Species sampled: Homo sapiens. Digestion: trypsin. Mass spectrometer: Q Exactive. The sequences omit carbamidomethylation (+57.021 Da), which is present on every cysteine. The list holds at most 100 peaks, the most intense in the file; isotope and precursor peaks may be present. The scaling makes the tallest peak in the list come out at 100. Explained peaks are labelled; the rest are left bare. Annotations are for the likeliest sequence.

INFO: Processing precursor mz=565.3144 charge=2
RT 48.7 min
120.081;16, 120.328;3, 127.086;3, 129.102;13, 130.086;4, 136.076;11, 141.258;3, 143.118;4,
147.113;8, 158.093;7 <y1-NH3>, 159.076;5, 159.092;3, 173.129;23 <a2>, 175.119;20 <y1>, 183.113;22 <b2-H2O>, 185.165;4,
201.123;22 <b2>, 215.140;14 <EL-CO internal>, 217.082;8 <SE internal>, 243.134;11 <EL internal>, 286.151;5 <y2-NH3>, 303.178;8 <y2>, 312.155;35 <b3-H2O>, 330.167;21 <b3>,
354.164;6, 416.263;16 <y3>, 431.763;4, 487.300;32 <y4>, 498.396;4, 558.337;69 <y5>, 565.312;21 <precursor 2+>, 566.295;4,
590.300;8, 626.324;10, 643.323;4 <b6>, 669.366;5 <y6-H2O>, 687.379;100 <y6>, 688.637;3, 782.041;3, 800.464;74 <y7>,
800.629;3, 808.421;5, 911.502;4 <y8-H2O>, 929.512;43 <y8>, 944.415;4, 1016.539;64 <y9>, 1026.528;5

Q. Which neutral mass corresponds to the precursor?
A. 1128.614 Da, found by subtracting 1.00728 from the m/z and multiplying the difference by 2.

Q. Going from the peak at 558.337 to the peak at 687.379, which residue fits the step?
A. Here the gap is 129.042, a match for glutamate (E) with its residue mass of 129.043.

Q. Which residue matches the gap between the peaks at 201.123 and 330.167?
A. A residue mass of 129.043, that of glutamate (E), matches the observed gap of 129.044.

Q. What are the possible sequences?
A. LSELEAALQR
P(correct): 0.99

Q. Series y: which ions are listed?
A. y1, y2, y3, y4, y5, y6, y7, y8 and y9.

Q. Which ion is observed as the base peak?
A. That's y6 at m/z 687.379, in other words the last 6 residues (EAALQR), charge 1+.